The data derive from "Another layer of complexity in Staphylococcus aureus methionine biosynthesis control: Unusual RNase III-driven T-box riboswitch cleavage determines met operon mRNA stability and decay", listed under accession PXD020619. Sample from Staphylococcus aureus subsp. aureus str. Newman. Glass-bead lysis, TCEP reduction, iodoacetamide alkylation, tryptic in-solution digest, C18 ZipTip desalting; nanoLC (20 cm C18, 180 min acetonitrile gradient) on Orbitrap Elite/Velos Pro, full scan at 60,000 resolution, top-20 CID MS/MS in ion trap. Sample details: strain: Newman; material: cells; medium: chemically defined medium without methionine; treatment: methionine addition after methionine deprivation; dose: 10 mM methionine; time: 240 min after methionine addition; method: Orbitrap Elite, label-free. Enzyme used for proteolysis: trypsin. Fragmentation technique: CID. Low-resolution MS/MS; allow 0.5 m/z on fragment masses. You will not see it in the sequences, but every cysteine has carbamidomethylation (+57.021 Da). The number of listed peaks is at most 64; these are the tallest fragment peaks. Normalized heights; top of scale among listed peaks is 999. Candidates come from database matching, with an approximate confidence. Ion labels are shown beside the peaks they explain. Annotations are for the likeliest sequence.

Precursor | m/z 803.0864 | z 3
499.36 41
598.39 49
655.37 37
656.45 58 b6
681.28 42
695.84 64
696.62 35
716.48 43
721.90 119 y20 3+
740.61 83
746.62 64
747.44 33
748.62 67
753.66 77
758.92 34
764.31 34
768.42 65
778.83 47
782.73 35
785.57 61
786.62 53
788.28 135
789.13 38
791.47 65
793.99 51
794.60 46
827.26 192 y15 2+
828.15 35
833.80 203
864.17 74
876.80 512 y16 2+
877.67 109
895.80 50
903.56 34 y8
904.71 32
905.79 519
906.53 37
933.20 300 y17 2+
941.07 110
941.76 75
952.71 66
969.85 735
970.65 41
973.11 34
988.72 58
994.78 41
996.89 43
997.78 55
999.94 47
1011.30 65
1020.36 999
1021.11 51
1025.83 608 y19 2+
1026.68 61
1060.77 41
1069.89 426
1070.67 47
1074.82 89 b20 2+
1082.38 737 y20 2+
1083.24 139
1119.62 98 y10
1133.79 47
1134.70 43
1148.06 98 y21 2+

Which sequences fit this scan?
IMIGQIVFDGVDDTEKLSADIK
Confidence: 99%
Close rivals: none

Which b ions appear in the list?
b6 and b20.

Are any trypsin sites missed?
Yes: after K16 (1 in all).

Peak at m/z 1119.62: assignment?
m/z 1119.62 corresponds to y10, i.e. the last 10 residues (DTEKLSADIK), charge 1+.